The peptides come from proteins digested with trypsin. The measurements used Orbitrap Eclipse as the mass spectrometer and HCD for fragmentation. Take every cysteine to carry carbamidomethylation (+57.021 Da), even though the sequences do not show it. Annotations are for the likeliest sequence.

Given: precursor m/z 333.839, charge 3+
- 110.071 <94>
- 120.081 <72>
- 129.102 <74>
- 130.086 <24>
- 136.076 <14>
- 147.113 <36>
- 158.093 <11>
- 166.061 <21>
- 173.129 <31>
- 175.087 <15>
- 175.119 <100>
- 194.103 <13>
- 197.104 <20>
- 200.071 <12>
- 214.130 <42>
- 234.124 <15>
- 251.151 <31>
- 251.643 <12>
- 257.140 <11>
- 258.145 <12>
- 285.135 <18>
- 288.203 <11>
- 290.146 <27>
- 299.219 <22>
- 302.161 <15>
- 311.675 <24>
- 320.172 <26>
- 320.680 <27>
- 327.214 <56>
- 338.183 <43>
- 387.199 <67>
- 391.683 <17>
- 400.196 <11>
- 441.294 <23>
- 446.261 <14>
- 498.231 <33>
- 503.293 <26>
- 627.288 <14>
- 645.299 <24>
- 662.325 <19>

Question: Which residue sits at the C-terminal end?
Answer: Arginine (R).

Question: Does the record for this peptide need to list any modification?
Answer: No, there is none to report.

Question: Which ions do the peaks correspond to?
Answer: 175.119 [y1+ +R], 290.146 [y2+ +D], 387.199 [y3+ +P], 194.103 [y3++], 662.325 [y5+ +FQ], 400.196 [y6++ +H], 338.183 [b3+ +SLH], 158.093 [y1-NH3+], 498.231 [y4-NH3+], 645.299 [y5-NH3+], 391.683 [y6-NH3++], 320.172 [b3-H2O+], 234.124 [b4-H2O++], 173.129 [a2+], 251.151 [int. LH], 257.140 [int. HF-CO], 285.135 [int. HF], 110.071 [imm H], 120.081 [imm F]

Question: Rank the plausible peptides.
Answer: SLHFQPDR (prob. 99%)

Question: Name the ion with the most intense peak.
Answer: The signal at m/z 175.119 is annotated y1+: the last residue (R), charge 1+.